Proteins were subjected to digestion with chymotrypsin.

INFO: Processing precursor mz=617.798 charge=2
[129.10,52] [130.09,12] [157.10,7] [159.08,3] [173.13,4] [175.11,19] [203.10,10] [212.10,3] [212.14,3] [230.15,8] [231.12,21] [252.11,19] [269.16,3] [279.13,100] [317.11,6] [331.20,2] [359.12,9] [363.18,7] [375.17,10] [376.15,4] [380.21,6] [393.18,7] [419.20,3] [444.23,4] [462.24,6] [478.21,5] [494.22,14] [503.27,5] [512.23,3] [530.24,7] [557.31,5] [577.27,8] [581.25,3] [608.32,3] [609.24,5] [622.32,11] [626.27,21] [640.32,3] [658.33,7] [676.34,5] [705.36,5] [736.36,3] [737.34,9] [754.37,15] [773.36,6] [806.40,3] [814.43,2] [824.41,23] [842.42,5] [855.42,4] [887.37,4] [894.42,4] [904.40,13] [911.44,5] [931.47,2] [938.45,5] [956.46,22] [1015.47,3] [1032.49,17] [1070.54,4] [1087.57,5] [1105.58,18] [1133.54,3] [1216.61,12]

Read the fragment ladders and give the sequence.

The precursor has m/z 617.798 and charge 2+, which gives a neutral mass of 1233.581 Da.

y ladder as read from the C-terminus, with water plus a proton (19.018) as the base:
y2 279.13: +260.11 = a gap that could be L/I + M(+15.99), or P + Y
y3 393.18: +114.05 = N
y4 530.24: +137.06 = H
y5 658.33: +128.09 = K
y6 773.36: +115.03 = D
y7 904.40: +131.04 = M
y8 1032.49: +128.09 = K
y9 1133.54: +101.05 = T
Spacing between the final y ion and MH+: 101.05 = T

b series from the N-terminal end, starting value H+ (1.007):
b2 203.10: +202.09 = a gap that could be A + M, or T + T
b3 331.20: +128.10 = K
b4 462.24: +131.04 = M
b5 577.27: +115.03 = D
b6 705.36: +128.09 = K
b7 842.42: +137.06 = H
b8 956.46: +114.04 = N
MH+ - H2O - last b ion: 260.12 = a gap that could be L/I + M(+15.99), or P + Y

Putting the steps together: TTKMDKHN[gap 260.11]. This is not a full sequence.

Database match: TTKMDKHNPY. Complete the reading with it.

260.11 = PY (calculated 260.116)
Calculated mass 1233.581 Da; observed 1233.581 Da.

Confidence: 99%
Peak labels: 175.11 a2, 203.10 b2, 212.10 internal-NP, 212.14 internal-TK-H2O, 230.15 internal-TK, 252.11 internal-HN, 279.13 y2, 331.20 b3, 375.17 y3-H2O, 376.15 y3-NH3, 380.21 internal-KHN, 393.18 y3, 444.23 b4-H2O, 462.24 b4, 503.27 internal-KMDK, 512.23 internal-MDKH, 530.24 y4, 577.27 b5, 658.33 y5, 705.36 b6, 773.36 y6, 814.43 a7, 824.41 b7-H2O, 842.42 b7, 887.37 y7-NH3, 904.40 y7, 938.45 b8-H2O, 956.46 b8, 1015.47 y8-NH3, 1032.49 y8, 1133.54 y9